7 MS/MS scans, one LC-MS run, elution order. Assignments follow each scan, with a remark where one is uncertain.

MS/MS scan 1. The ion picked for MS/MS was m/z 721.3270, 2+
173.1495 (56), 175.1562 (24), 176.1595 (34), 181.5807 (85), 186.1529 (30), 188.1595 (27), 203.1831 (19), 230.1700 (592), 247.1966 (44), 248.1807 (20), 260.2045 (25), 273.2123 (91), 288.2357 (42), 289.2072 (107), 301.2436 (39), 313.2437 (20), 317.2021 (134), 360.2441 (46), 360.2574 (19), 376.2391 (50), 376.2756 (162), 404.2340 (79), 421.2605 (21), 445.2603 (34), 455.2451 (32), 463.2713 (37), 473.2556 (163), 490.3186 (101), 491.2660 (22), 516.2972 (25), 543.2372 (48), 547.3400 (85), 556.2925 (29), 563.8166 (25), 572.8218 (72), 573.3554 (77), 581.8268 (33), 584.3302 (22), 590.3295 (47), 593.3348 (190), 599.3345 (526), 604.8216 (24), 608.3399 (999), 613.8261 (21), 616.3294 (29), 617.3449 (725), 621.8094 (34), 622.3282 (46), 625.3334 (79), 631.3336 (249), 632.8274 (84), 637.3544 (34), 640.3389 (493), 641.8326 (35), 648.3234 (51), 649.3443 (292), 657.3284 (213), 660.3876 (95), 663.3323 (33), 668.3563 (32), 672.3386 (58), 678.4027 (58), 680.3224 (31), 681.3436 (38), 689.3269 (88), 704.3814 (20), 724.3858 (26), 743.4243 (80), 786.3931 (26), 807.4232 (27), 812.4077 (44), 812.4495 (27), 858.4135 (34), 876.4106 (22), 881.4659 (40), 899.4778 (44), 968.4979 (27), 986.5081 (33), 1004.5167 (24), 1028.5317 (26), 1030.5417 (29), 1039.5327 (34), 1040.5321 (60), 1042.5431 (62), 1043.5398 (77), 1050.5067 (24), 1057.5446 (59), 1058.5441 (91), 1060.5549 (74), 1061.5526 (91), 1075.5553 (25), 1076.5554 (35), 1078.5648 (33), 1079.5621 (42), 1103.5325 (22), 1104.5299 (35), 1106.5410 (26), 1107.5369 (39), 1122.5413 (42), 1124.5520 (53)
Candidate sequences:
1. [TMT6plex]-SSS[Phospho]M[Oxidation]SM[Oxidation]NK[TMT6plex] (more likely than not)
2. [TMT6plex]-SSSM[Oxidation]S[Phospho]M[Oxidation]NK[TMT6plex] (less likely)
These differ only in where the modification sits.
Species: Plasmodium falciparum
Ions assigned (first sequence):
| m/z | ion |
|---|---|
| 230.1700 | tag ion |
| 289.2072 | a1 |
| 317.2021 | b1 |
| 376.2391 | a2 |
| 376.2756 | y1 |
| 404.2340 | b2 |
| 473.2556 | b3-H3PO4 |
| 490.3186 | y2 |
| 543.2372 | a3 |
| 573.3554 | y3-CH4SO |
| 637.3544 | y3 |
| 660.3876 | y4-CH4SO |
| 672.3386 | precursor-H3PO4(2+) |
| 689.3269 | precursor-CH4SO(2+) |
| 724.3858 | y4 |
| 807.4232 | y5-CH4SO |

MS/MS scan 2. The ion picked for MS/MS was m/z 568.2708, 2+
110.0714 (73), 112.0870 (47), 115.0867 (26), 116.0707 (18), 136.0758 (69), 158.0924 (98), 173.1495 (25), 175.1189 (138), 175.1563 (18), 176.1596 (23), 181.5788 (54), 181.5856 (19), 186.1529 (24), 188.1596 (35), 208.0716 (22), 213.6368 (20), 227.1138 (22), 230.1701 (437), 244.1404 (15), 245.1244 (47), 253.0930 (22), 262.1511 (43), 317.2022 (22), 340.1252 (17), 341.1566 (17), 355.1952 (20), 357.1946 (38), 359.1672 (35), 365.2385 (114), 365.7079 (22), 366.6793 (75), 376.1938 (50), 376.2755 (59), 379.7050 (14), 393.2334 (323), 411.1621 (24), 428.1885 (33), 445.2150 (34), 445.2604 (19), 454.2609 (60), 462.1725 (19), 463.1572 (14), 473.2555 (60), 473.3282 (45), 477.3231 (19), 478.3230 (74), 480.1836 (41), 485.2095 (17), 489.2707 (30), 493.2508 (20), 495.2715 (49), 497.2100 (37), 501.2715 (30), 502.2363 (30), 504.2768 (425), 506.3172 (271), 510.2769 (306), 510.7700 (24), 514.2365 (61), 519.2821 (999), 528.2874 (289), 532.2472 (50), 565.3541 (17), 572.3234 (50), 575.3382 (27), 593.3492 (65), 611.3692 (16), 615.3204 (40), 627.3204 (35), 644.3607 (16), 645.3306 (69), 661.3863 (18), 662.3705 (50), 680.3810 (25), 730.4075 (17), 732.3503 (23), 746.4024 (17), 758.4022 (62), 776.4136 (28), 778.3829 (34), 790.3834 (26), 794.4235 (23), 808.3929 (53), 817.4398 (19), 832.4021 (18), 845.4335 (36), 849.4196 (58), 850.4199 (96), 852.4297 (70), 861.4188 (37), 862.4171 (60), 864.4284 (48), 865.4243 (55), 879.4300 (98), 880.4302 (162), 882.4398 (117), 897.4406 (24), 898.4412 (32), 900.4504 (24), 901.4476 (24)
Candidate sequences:
1. [TMT6plex]-YLSS[Phospho]NSR (highly likely)
Mods: a TMT 6/10/11-plex tag on the N-terminus and phosphorylation on S4
Backbone bonds with an ion: 6 of 6
Species: Plasmodium falciparum
Ions assigned:
| m/z | ion |
|---|---|
| 112.0870 | imm R-NH3 |
| 136.0758 | imm Y |
| 158.0924 | y1-NH3 |
| 175.1189 | y1 |
| 230.1701 | tag ion |
| 244.1404 | y2-H2O |
| 245.1244 | y2-NH3 |
| 262.1511 | y2 |
| 359.1672 | y3-NH3 |
| 365.2385 | a1 |
| 376.1938 | y3 |
| 393.2334 | b1 |
| 445.2150 | y4-H3PO4 |
| 478.3230 | a2 |
| 506.3172 | b2 |
| 519.2821 | precursor-H3PO4(2+) |
| 532.2472 | y5-H3PO4 |
| 565.3541 | a3 |
| 575.3382 | b3-H2O |
| 593.3492 | b3 |
| 645.3306 | y6-H3PO4 |
| 662.3705 | b4-H3PO4 |
| 776.4136 | b5-H3PO4 |

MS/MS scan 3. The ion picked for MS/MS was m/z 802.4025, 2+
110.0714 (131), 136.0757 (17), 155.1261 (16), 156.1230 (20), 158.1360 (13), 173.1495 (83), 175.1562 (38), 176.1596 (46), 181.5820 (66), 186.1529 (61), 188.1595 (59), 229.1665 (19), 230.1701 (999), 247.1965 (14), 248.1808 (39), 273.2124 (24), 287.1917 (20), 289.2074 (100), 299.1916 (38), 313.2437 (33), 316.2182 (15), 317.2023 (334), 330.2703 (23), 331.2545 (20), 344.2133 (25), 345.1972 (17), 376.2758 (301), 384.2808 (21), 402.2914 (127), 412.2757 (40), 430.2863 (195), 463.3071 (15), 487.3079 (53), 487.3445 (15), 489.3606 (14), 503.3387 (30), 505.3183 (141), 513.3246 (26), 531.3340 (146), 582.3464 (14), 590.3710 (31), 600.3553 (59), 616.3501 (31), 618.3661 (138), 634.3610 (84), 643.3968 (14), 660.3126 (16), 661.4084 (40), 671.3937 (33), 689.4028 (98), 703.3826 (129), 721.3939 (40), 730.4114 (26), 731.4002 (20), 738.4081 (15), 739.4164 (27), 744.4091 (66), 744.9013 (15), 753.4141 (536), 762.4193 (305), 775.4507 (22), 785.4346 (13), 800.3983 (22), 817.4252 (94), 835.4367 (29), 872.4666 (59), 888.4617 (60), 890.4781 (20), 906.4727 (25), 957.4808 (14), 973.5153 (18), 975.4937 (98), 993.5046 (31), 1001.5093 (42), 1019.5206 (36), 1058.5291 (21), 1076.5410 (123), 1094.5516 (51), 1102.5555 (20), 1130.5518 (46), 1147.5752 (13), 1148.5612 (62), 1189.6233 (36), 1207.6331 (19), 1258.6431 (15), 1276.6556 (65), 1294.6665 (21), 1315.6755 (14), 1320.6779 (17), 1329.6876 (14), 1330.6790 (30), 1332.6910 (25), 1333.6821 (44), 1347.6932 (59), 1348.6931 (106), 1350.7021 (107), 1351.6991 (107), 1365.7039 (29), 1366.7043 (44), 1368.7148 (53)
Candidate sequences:
1. [TMT6plex]-SITSANS[Phospho]EEK[TMT6plex] (highly likely)
Mods: a TMT 6/10/11-plex tag on the N-terminus, phosphorylation on S7 and a TMT 6/10/11-plex tag on K10
Backbone bonds with an ion: 8 of 9
Species: Plasmodium falciparum
Ions assigned:
| m/z | ion |
|---|---|
| 230.1701 | tag ion |
| 289.2074 | a1 |
| 317.2023 | b1 |
| 376.2758 | y1 |
| 402.2914 | a2 |
| 412.2757 | b2-H2O |
| 430.2863 | b2 |
| 487.3079 | y2-H2O |
| 503.3387 | a3 |
| 505.3183 | y2 |
| 513.3246 | b3-H2O |
| 531.3340 | b3 |
| 590.3710 | a4 |
| 600.3553 | b4-H2O |
| 616.3501 | y3-H2O |
| 618.3661 | b4 |
| 634.3610 | y3 |
| 661.4084 | a5 |
| 671.3937 | b5-H2O |
| 689.4028 | b5 |
| 703.3826 | y4-H3PO4 |
| 753.4141 | precursor-H3PO4(2+) |
| 785.4346 | b6-H2O |
| 817.4252 | y5-H3PO4 |
| 872.4666 | b7-H3PO4 |
| 888.4617 | y6-H3PO4 |
| 975.4937 | y7-H3PO4 |
| 1001.5093 | b8-H3PO4 |
| 1076.5410 | y8-H3PO4 |
| 1130.5518 | b9-H3PO4 |
| 1189.6233 | y9-H3PO4 |

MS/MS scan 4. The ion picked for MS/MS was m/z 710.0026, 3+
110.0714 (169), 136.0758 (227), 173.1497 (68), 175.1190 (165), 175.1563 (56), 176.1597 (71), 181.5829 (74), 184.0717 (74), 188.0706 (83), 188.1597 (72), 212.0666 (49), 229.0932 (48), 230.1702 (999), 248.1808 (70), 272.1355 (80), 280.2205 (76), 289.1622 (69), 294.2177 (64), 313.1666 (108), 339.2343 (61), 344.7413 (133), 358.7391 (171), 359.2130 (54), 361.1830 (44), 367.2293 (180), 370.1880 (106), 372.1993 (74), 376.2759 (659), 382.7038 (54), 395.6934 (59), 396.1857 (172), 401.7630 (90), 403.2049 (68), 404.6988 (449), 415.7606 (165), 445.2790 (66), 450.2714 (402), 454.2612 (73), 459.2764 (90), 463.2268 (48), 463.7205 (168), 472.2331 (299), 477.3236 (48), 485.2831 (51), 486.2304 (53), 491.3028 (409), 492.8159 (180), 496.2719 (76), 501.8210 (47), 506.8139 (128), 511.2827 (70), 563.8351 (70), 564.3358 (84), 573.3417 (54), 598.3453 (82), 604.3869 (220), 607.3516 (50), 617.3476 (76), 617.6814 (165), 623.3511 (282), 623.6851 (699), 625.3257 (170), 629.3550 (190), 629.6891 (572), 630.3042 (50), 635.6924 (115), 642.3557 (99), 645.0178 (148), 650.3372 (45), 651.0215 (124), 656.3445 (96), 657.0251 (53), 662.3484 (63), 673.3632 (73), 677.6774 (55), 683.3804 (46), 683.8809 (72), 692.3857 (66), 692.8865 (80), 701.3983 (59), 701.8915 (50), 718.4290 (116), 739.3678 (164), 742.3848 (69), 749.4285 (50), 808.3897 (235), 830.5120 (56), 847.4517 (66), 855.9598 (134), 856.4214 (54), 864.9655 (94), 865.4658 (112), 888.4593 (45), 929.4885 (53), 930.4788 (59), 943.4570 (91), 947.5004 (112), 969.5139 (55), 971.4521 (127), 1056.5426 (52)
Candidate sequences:
1. [TMT6plex]-K[TMT6plex]ENS[Phospho]INSS[Phospho]TLM[Oxidation]NR (more likely than not)
2. [TMT6plex]-K[TMT6plex]ENS[Phospho]INSST[Phospho]LM[Oxidation]NR (less likely)
These differ only in where the modification sits.
Ions assigned (first sequence):
| m/z | ion |
|---|---|
| 175.1190 | y1 |
| 230.1702 | tag ion |
| 272.1355 | y2-NH3 |
| 289.1622 | y2 |
| 294.2177 | b1(2+) |
| 358.7391 | b2(2+) |
| 372.1993 | y3-CH4SO |
| 415.7606 | b3(2+) |
| 450.2714 | b4-H3PO4(2+) |
| 485.2831 | y4-CH4SO |
| 506.8139 | b5-H3PO4(2+) |
| 563.8351 | b6-H3PO4(2+) |
| 564.3358 | b6-H3PO4(2+) M+1 |
| 607.3516 | b7-H3PO4(2+) |
| 656.3445 | b7(2+) |
| 830.5120 | b3 |

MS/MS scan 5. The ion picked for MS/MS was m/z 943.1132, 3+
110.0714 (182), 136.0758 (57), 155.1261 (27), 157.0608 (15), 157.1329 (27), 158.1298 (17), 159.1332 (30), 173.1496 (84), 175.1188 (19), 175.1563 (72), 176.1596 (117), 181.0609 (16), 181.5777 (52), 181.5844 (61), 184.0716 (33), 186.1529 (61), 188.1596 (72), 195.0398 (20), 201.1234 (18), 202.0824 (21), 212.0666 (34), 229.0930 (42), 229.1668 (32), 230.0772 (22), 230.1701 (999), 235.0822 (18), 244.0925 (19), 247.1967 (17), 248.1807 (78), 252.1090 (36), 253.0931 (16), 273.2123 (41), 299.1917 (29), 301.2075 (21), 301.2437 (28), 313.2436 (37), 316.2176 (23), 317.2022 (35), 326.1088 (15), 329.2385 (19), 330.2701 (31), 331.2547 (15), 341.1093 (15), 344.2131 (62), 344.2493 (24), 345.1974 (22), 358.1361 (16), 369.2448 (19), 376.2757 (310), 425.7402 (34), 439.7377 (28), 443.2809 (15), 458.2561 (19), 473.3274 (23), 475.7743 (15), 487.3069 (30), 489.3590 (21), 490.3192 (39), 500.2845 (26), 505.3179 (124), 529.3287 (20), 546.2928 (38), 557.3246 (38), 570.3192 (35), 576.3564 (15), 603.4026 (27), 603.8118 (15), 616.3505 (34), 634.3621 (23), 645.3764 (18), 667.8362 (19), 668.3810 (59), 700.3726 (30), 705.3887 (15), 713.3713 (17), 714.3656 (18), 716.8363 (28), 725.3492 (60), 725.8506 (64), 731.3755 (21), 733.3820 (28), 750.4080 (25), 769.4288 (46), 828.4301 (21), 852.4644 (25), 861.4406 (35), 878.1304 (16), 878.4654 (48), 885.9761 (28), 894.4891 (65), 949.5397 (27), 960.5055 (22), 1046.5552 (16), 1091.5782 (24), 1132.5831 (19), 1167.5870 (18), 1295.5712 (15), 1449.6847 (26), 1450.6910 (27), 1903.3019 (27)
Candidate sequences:
1. [TMT6plex]-RSNYQVNNEDISNNT[Phospho]TYEK[TMT6plex] (about even)
2. [TMT6plex]-RSNYQVNNEDIS[Phospho]NNTTYEK[TMT6plex] (less likely)
These differ only in where the modification sits.
Species: Plasmodium falciparum
Ions assigned (first sequence):
| m/z | ion |
|---|---|
| 136.0758 | imm Y |
| 230.1701 | tag ion |
| 358.1361 | internal NNE |
| 376.2757 | y1 |
| 439.7377 | b5(2+) |
| 487.3069 | y2-H2O |
| 505.3179 | y2 |
| 546.2928 | b7(2+) |
| 570.3192 | b3-NH3 |
| 667.8362 | b9(2+) |
| 668.3810 | y3 |
| 716.8363 | b10-NH3(2+) |
| 725.3492 | b10(2+) |
| 725.8506 | b10(2+) M+1 |
| 733.3820 | b4-NH3 |
| 750.4080 | b4 |
| 769.4288 | y4 |
| 852.4644 | y5-H3PO4 |
| 861.4406 | b5-NH3 |
| 878.4654 | b5 |
| 960.5055 | b6-NH3 |
| 1091.5782 | b7 |
| 1167.5870 | y8-H3PO4 |
| 1449.6847 | b10 |
| 1450.6910 | b10 M+1 |

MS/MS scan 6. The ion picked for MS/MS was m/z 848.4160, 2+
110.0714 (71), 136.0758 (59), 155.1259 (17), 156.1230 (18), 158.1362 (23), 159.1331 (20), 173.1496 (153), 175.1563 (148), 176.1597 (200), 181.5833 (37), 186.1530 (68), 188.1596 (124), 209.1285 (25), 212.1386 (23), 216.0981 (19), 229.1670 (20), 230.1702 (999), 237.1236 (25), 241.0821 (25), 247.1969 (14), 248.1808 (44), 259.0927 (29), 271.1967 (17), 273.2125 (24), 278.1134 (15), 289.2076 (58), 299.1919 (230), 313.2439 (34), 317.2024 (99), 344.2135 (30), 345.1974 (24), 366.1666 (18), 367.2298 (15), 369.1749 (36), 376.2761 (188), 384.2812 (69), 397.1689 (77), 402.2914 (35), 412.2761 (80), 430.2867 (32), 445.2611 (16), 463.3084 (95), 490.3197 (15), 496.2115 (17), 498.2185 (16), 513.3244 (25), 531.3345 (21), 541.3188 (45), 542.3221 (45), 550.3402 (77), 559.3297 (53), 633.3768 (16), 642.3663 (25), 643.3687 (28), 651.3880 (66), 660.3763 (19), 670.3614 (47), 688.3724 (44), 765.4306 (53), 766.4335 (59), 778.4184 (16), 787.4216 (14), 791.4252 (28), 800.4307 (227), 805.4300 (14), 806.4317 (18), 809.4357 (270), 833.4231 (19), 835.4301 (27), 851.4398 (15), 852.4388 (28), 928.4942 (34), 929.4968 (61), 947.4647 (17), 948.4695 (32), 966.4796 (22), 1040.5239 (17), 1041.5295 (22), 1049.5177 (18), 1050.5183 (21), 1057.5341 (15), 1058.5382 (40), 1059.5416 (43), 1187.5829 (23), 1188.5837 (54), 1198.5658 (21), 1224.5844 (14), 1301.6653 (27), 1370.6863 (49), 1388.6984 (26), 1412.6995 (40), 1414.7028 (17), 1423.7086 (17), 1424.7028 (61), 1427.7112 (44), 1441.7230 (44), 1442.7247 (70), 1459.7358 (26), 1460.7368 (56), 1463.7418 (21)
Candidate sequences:
1. [TMT6plex]-S[Phospho]IEEYNTSSK[TMT6plex] (almost certain)
Mods: a TMT 6/10/11-plex tag on the N-terminus, phosphorylation on S1 and a TMT 6/10/11-plex tag on K10
Backbone bonds with an ion: 8 of 9
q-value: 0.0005
Species: Plasmodium falciparum
Ions assigned:
| m/z | ion |
|---|---|
| 136.0758 | imm Y |
| 230.1702 | tag ion |
| 369.1749 | a1 |
| 376.2761 | y1 |
| 397.1689 | b1 |
| 412.2761 | b2-H3PO4 |
| 463.3084 | y2 |
| 541.3188 | b3-H3PO4 |
| 550.3402 | y3 |
| 633.3768 | y4-H2O |
| 651.3880 | y4 |
| 670.3614 | b4-H3PO4 |
| 765.4306 | y5 |
| 833.4231 | b5-H3PO4 |
| 928.4942 | y6 |
| 947.4647 | b6-H3PO4 |
| 1057.5341 | y7 |

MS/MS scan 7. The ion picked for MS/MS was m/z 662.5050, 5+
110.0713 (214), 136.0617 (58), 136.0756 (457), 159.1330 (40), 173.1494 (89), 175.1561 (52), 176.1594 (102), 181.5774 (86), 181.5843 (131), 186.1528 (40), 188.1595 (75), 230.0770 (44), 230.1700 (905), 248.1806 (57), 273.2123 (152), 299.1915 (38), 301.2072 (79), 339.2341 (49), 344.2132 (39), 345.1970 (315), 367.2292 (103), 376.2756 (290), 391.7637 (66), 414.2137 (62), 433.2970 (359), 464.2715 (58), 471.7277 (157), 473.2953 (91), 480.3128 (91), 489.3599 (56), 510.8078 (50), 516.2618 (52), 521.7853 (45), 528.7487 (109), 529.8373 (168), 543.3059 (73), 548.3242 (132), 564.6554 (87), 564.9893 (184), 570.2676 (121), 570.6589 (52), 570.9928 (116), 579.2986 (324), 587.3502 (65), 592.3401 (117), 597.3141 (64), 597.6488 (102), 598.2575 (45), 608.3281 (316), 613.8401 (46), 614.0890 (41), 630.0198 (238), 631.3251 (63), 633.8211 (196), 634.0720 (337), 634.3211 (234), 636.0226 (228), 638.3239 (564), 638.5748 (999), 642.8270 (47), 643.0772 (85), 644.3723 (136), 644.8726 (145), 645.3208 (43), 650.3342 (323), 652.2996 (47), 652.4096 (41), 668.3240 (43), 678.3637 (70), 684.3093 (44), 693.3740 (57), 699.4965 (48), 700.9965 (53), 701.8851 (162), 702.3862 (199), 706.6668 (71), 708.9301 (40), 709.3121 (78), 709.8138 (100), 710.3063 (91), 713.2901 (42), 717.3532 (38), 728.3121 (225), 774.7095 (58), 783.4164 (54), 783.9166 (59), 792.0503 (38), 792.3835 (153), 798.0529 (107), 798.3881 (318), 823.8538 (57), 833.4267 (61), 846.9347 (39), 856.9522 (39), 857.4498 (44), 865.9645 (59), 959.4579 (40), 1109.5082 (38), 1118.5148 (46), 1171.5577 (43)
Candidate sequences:
1. [TMT6plex]-DPNRDDNT[Phospho]YDNNYDNDLYIHRK[TMT6plex] (highly likely)
Mods: a TMT 6/10/11-plex tag on the N-terminus, phosphorylation on T8 and a TMT 6/10/11-plex tag on K22
Backbone bonds with an ion: 12 of 21
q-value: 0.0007
Species: Plasmodium falciparum
Ions assigned:
| m/z | ion |
|---|---|
| 110.0713 | imm H |
| 136.0756 | imm Y |
| 230.1700 | tag ion |
| 345.1970 | b1 |
| 376.2756 | y1 |
| 391.7637 | y4(2+) |
| 414.2137 | b5(2+) |
| 471.7277 | b6(2+) |
| 473.2953 | y5(2+) |
| 528.7487 | b7(2+) |
| 529.8373 | y6(2+) |
| 570.2676 | b8-H3PO4(2+) |
| 587.3502 | y7(2+) |
| 598.2575 | internal PNRDD |
| 644.3723 | y8(2+) |
| 644.8726 | y8(2+) M+1 |
| 652.4096 | y3-NH3 |
| 693.3740 | y9-NH3(2+) |
| 701.8851 | y9(2+) |
| 702.3862 | y9(2+) M+1 |
| 709.3121 | b10-H3PO4(2+) |
| 709.8138 | b10-H3PO4(2+) M+1 |
| 783.4164 | y10(2+) |
| 783.9166 | y10(2+) M+1 |

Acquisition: Sample source (organism): Plasmodium falciparum 3D7. The protease used was trypsin. Mass spectrometer: Orbitrap Eclipse. Fragmentation method: HCD.